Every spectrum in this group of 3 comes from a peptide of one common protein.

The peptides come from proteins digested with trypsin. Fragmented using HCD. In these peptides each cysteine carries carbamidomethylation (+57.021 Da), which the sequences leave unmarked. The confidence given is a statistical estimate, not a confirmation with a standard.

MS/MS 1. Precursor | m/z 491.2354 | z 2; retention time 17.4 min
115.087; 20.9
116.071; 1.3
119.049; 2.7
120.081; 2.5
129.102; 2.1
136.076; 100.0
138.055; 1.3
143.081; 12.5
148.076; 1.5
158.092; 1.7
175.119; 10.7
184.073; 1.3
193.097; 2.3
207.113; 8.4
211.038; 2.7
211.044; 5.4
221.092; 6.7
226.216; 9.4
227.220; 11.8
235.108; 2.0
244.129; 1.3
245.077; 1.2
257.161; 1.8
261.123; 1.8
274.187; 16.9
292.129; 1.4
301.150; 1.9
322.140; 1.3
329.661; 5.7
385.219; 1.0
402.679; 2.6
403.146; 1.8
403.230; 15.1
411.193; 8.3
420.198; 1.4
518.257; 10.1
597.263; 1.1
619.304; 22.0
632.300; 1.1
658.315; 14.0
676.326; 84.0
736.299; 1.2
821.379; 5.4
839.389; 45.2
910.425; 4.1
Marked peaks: {"a2": 115.087, "imm(Y)": 136.076, "b2": 143.081, "y1-NH3": 158.092, "y1": 175.119, "YG-CO internal": 193.097, "AY-CO internal": 207.113, "YG internal": 221.092, "AY internal": 235.108, "DE internal": 245.077, "y2-NH3": 257.161, "y2": 274.187, "AYG internal": 292.129, "y5-H2O(2+)": 301.150, "YGT internal": 322.140, "y6-H2O(2+)": 329.661, "y3-H2O": 385.219, "GTDE internal": 403.146, "y3": 403.230, "y7-H2O(2+)": 411.193, "y7(2+)": 420.198, "y4": 518.257, "y5": 619.304, "y6-H2O": 658.315, "y6": 676.326, "y7-H2O": 821.379, "y7": 839.389, "y8": 910.425}
Possible peptides:
  AAYGTDEVR (99%)

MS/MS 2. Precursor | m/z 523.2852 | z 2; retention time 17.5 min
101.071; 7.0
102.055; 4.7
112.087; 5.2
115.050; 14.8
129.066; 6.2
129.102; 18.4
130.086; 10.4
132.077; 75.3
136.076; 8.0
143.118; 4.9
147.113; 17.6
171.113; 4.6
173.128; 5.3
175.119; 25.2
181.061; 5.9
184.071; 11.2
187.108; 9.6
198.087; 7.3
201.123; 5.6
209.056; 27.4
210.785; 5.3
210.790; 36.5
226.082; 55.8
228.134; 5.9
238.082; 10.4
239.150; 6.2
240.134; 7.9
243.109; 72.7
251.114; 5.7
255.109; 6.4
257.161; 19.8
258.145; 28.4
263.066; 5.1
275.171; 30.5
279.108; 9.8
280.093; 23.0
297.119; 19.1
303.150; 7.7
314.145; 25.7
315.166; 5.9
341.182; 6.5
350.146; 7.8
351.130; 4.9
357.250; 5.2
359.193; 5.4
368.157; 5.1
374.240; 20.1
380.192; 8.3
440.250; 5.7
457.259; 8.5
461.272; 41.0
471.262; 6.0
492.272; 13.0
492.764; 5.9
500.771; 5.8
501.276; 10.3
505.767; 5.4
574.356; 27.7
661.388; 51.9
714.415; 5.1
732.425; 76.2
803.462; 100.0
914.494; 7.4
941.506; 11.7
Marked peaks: {"imm(Q)": 101.071, "y1-H2O": 129.102, "y1-NH3": 130.086, "y1": 147.113, "SL-CO internal": 173.128, "SV internal": 187.108, "SL internal": 201.123, "b2-NH3": 226.082, "VQ internal": 228.134, "b2": 243.109, "y2-H2O": 257.161, "y2-NH3": 258.145, "y2": 275.171, "b3-NH3": 297.119, "b3": 314.145, "SVQ internal": 315.166, "ASLS internal": 359.193, "b4-NH3": 368.157, "y3": 374.240, "y9-H2O(2+)": 457.259, "y4": 461.272, "y5": 574.356, "y6": 661.388, "y7-H2O": 714.415, "y7": 732.425, "y8": 803.462, "y9-NH3": 914.494}
Possible peptides:
  NQAASLSVQK (99%)

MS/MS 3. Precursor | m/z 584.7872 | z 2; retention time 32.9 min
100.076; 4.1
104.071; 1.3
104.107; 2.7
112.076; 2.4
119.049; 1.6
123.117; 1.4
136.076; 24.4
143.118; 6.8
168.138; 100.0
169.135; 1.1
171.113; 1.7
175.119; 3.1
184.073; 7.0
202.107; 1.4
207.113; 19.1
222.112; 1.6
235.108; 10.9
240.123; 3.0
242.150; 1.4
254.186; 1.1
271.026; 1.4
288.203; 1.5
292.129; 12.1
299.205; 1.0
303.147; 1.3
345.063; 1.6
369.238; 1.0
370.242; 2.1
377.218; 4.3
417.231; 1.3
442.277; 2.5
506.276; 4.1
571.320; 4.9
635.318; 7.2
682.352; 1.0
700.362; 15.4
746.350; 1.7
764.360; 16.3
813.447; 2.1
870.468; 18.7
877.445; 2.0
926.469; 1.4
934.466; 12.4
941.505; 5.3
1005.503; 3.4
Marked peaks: {"imm(Y)": 136.076, "y1": 175.119, "a2": 207.113, "b2": 235.108, "AGI internal": 242.150, "y2": 288.203, "b3": 292.129, "y3-H2O": 417.231, "y4-CH4SO": 442.277, "y4": 506.276, "y5-CH4SO": 571.320, "y5": 635.318, "y6-CH4SO": 700.362, "y6-H2O": 746.350, "y6": 764.360, "y7-CH4SO": 813.447, "y8-CH4SO": 870.468, "y7": 877.445, "y8": 934.466, "y9-CH4SO": 941.505, "y9": 1005.503}
Possible peptides:
  YAGIEEAM(ox)LR (99%)

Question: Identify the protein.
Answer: Apolipoprotein B (APOB, A0A8V0XV56, Gallus gallus).